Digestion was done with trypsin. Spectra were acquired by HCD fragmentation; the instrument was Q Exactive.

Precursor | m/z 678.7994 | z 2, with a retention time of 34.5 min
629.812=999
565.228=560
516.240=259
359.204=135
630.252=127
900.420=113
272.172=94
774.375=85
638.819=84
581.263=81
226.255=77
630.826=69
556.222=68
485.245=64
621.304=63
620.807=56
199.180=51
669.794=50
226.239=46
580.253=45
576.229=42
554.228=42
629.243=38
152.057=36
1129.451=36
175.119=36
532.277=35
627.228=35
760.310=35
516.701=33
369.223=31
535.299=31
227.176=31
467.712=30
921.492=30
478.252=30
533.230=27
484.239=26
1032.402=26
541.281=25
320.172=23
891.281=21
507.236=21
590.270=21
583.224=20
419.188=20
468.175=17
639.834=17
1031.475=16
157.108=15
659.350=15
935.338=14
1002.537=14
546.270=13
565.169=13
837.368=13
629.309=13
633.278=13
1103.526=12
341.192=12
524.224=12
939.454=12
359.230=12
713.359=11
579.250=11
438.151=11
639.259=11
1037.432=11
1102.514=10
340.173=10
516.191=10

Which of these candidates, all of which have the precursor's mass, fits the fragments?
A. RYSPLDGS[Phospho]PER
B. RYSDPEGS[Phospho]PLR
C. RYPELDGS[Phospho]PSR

(C)
Matched fragment ions of the b and y series: 3 for A, 3 for B and 8 for C.

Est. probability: 99%
Fragment assignments: {"157.108": "y1-18", "175.119": "y1", "320.172": "b2", "341.192": "y3-18", "359.204": "y3", "485.245": "y5-98", "546.270": "b4", "583.224": "y5", "629.812": "prec-98^2", "659.350": "b5", "669.794": "prec-18^2", "713.359": "y7-98", "774.375": "b6", "900.420": "b8-98", "939.454": "y9-98", "1037.432": "y9", "1102.514": "y10-98", "1103.526": "y10-98+i"}